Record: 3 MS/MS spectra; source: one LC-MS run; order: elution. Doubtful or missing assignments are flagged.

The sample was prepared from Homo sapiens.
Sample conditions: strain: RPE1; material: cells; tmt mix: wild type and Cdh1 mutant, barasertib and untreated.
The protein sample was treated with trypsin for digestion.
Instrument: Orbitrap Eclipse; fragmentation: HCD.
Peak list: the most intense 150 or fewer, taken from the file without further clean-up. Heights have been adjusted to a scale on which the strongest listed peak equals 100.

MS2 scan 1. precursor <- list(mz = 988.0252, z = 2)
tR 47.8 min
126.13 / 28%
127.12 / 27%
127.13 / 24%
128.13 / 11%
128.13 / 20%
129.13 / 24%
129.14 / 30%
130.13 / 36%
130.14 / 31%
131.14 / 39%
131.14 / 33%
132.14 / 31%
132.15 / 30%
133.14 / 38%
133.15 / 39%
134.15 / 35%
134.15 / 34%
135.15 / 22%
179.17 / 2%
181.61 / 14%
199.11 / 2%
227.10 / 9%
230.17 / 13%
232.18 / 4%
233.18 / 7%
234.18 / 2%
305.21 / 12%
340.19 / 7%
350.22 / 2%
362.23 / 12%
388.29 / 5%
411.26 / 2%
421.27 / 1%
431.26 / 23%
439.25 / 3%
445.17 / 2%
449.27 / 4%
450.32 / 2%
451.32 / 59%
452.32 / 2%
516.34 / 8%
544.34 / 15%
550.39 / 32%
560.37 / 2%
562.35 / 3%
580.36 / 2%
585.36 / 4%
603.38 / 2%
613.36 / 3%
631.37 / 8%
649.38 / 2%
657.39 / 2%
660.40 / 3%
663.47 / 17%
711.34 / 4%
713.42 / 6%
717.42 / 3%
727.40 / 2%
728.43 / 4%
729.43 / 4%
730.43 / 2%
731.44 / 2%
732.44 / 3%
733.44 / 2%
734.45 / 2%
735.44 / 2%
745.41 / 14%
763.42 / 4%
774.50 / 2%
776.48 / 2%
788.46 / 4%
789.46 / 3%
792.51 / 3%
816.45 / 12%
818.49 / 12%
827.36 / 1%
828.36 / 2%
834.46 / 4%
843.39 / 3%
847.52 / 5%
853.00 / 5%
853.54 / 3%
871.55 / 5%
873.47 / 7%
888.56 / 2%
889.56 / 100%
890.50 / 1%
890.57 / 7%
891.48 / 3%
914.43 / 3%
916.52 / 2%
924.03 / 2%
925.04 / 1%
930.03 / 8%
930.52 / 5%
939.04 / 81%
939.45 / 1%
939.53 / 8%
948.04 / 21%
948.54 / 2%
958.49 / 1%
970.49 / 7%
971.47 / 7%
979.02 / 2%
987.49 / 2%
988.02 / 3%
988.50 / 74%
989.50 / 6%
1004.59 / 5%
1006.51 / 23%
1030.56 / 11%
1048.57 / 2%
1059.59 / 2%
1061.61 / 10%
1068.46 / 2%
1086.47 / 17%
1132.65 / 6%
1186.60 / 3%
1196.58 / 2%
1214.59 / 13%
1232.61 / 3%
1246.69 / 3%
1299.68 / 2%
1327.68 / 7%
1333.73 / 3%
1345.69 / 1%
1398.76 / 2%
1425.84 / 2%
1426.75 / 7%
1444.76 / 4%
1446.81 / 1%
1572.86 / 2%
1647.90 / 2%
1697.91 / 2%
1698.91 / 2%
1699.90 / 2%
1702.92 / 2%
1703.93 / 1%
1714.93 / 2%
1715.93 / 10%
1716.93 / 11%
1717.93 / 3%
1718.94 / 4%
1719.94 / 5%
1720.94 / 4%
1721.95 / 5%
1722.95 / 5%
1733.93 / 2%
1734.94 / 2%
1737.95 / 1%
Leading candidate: (tmtpro)-GS(ph)LSNAGDPEIVK(tmtpro)
Reliability: 65%
Runners-up: (tmtpro)-GSLS(ph)NAGDPEIVK(tmtpro) (prob. 35%)
From protein: Nardilysin (NRDC, O43847)
Marked peaks (first sequence): 451.32 -> y1, 550.39 -> y2, 663.47 -> y3, 792.51 -> y4, 889.56 -> y5, 1004.59 -> y6, 1061.61 -> y7, 1132.65 -> y8, 1246.69 -> y9, 1333.73 -> y10, 1446.81 -> y11, 362.23 -> b1, 843.39 -> b5, 914.43 -> b6, 1086.47 -> b8, 774.50 -> y4-18, 871.55 -> y5-18, 431.26 -> b2-98, 544.34 -> b3-98, 631.37 -> b4-98, 711.34 -> b4-18, 745.41 -> b5-98, 816.45 -> b6-98, 873.47 -> b7-98, 1068.46 -> b8-18, 1214.59 -> b10-98, 1327.68 -> b11-98, 1426.75 -> b12-98, 939.04 -> precursor-98^2, 979.02 -> precursor-18^2, 988.02 -> precursor^2, 199.11 -> internal PE-28, 227.10 -> internal PE, 340.19 -> internal PEI, 439.25 -> internal PEIV, 305.21 -> intact tag, 126.13 -> reporter, 127.12 -> reporter, 127.13 -> reporter, 128.13 -> reporter, 128.13 -> reporter, 129.13 -> reporter, 129.14 -> reporter, 130.13 -> reporter, 130.14 -> reporter, 131.14 -> reporter, 131.14 -> reporter, 132.14 -> reporter, 132.15 -> reporter, 133.14 -> reporter, 133.15 -> reporter, 134.15 -> reporter, 134.15 -> reporter, 135.15 -> reporter, 452.32 -> y1 isotope, 890.57 -> y5 isotope, 939.53 -> precursor-98^2 isotope

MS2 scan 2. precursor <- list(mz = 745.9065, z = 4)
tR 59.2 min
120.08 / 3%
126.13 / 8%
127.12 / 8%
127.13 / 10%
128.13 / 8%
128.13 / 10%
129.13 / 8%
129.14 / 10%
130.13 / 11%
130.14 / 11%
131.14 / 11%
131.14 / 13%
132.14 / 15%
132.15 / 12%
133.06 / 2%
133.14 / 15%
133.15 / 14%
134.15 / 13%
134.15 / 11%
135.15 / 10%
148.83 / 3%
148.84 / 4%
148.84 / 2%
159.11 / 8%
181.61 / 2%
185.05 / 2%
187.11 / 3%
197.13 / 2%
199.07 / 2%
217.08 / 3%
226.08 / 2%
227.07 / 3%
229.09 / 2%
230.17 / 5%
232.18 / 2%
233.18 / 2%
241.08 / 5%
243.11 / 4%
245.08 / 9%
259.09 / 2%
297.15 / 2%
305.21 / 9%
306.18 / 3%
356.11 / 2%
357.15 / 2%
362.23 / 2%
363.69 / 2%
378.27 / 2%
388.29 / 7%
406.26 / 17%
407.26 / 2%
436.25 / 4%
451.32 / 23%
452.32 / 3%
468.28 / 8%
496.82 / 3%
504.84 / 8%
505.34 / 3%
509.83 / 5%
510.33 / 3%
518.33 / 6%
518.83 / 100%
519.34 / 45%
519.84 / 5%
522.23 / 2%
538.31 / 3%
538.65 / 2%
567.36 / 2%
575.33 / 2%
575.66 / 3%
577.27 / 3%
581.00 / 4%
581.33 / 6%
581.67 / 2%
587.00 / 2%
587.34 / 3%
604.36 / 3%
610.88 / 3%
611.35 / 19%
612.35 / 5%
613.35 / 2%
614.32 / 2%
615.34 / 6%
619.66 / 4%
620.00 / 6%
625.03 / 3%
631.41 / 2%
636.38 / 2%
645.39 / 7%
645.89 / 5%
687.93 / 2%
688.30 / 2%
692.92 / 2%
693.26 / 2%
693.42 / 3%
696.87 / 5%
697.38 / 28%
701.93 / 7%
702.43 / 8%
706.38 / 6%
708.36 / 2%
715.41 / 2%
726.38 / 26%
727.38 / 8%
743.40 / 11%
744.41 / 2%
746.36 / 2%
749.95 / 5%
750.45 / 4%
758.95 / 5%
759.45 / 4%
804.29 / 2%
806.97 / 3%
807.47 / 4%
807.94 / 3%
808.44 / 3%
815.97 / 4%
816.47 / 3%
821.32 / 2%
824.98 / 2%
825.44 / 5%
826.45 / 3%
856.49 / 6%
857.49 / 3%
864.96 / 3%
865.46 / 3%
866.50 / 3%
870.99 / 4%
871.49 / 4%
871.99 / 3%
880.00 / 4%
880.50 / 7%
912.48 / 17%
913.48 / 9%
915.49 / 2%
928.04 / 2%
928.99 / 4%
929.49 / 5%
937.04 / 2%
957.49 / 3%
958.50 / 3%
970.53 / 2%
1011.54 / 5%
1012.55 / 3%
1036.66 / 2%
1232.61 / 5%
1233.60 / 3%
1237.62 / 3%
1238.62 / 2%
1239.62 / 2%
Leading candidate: (tmtpro)-TPTK(tmtpro)PSS(ph)LNNQLVSVDC(cam)K(tmtpro)
Reliability: 85%
Runners-up: (tmtpro)-TPTK(tmtpro)PS(ph)SLNNQLVSVDC(cam)K(tmtpro) (prob. 15%)
Chemical formula: C107[13C]21H218N27[15N]6O42PS | Theoretical neutral mass: 2979.5922 Da | From protein: Cysteine-rich motor neuron 1 protein (CRIM1, Q9NZV1)
Marked peaks (first sequence): 451.32 -> y1, 611.35 -> y2, 306.18 -> y2^2, 726.38 -> y3, 363.69 -> y3^2, 825.44 -> y4, 912.48 -> y5, 1011.54 -> y6, 406.26 -> b1, 604.36 -> b3, 1036.66 -> b4, 518.83 -> b4^2, 567.36 -> b5^2, 610.88 -> b6^2, 807.94 -> b9^2, 864.96 -> b10^2, 928.99 -> b11^2, 708.36 -> y3-18, 509.83 -> b4-18^2, 645.39 -> b7-98^2, 701.93 -> b8-98^2, 758.95 -> b9-98^2, 815.97 -> b10-98^2, 880.00 -> b11-98^2, 378.27 -> a1, 159.11 -> internal VS-28, 187.11 -> internal VS, 229.09 -> internal NN, 243.11 -> internal NQ, 357.15 -> internal NNQ, 631.41 -> internal PTK(tmtpro), 693.26 -> internal PSS(ph)LNN, 305.21 -> intact tag, 126.13 -> reporter, 127.12 -> reporter, 127.13 -> reporter, 128.13 -> reporter, 128.13 -> reporter, 129.13 -> reporter, 129.14 -> reporter, 130.13 -> reporter, 130.14 -> reporter, 131.14 -> reporter, 131.14 -> reporter, 132.14 -> reporter, 132.15 -> reporter, 133.14 -> reporter, 133.15 -> reporter, 134.15 -> reporter, 134.15 -> reporter, 135.15 -> reporter, 407.26 -> b1 isotope, 452.32 -> y1 isotope, 510.33 -> b4-18^2 isotope, 519.34 -> b4^2 isotope, 519.84 -> b4^2 2nd isotope, 612.35 -> y2 isotope, 613.35 -> y2 2nd isotope, 645.89 -> b7-98^2 isotope, 702.43 -> b8-98^2 isotope, 727.38 -> y3 isotope, 759.45 -> b9-98^2 isotope, 808.44 -> b9^2 isotope, 816.47 -> b10-98^2 isotope, 826.45 -> y4 isotope, 865.46 -> b10^2 isotope, 880.50 -> b11-98^2 isotope, 913.48 -> y5 isotope, 929.49 -> b11^2 isotope, 1012.55 -> y6 isotope

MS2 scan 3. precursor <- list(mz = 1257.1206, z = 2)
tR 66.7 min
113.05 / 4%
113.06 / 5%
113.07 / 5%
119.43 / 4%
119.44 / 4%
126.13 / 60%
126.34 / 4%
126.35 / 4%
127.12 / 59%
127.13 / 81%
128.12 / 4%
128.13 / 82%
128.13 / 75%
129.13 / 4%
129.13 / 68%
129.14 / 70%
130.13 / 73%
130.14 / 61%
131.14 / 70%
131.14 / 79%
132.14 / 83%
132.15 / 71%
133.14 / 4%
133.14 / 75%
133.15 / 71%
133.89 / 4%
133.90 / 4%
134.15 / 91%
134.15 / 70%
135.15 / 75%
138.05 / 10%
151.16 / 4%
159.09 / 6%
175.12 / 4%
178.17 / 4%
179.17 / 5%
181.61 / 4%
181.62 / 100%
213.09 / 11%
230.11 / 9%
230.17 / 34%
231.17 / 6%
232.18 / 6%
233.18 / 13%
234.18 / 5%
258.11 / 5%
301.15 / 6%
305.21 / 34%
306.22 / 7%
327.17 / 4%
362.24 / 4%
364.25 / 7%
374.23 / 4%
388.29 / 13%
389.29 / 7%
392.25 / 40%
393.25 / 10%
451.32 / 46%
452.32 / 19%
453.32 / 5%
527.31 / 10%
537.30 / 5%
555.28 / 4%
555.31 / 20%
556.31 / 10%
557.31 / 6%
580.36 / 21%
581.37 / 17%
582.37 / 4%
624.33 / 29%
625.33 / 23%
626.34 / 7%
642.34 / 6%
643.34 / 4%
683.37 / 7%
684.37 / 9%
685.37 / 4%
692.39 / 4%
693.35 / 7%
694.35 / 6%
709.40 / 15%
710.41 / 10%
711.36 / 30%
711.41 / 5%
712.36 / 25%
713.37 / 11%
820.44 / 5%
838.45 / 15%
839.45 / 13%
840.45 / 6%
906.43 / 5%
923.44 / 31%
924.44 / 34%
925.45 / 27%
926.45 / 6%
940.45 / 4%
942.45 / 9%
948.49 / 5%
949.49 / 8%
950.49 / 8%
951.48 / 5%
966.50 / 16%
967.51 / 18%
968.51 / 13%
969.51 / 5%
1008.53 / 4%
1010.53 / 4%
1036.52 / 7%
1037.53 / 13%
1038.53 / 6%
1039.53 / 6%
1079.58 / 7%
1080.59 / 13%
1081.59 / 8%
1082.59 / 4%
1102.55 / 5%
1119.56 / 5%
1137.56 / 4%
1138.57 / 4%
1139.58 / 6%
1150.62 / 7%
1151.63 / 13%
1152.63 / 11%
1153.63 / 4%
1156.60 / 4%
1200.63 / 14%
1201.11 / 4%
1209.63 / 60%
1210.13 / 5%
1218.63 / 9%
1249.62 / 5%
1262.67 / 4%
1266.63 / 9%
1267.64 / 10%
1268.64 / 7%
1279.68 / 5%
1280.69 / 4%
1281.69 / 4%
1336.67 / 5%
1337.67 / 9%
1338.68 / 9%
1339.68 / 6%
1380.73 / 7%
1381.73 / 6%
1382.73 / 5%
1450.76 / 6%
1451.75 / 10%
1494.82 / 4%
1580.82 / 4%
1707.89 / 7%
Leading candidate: (tmtpro)-SYSS(ph)PDITQAIQEEEK(tmtpro)
Reliability: 95%
Chemical formula: C93[13C]14H172N21[15N]4O41P | Theoretical neutral mass: 2512.2231 Da | From protein: Ubiquitin carboxyl-terminal hydrolase 8 (USP8, P40818)
Marked peaks: 451.32 -> y1, 580.36 -> y2, 709.40 -> y3, 838.45 -> y4, 966.50 -> y5, 1079.58 -> y6, 1150.62 -> y7, 392.25 -> b1, 555.31 -> b2, 642.34 -> b3, 820.44 -> y4-18, 948.49 -> y5-18, 537.30 -> b2-18, 624.33 -> b3-18, 711.36 -> b4-98, 923.44 -> b6-98, 1036.52 -> b7-98, 1137.56 -> b8-98, 1336.67 -> b10-98, 364.25 -> a1, 527.31 -> a2, 301.15 -> internal TQA, 555.28 -> internal PDITQ, 305.21 -> intact tag, 126.13 -> reporter, 127.12 -> reporter, 127.13 -> reporter, 128.12 -> reporter, 128.13 -> reporter, 128.13 -> reporter, 129.13 -> reporter, 129.13 -> reporter, 129.14 -> reporter, 130.13 -> reporter, 130.14 -> reporter, 131.14 -> reporter, 131.14 -> reporter, 132.14 -> reporter, 132.15 -> reporter, 133.14 -> reporter, 133.14 -> reporter, 133.15 -> reporter, 134.15 -> reporter, 134.15 -> reporter, 135.15 -> reporter, 306.22 -> intact tag isotope, 393.25 -> b1 isotope, 452.32 -> y1 isotope, 453.32 -> y1 2nd isotope, 556.31 -> b2 isotope, 557.31 -> b2 2nd isotope, 625.33 -> b3-18 isotope, 626.34 -> b3-18 2nd isotope, 643.34 -> b3 isotope, 710.41 -> y3 isotope, 711.41 -> y3 2nd isotope, 712.36 -> b4-98 isotope, 713.37 -> b4-98 2nd isotope, 839.45 -> y4 isotope, 840.45 -> y4 2nd isotope, 924.44 -> b6-98 isotope, 925.45 -> b6-98 2nd isotope, 926.45 -> b6-98 3rd isotope, 967.51 -> y5 isotope, 968.51 -> y5 2nd isotope, 969.51 -> y5 3rd isotope, 1138.57 -> b8-98 isotope, 1139.58 -> b8-98 2nd isotope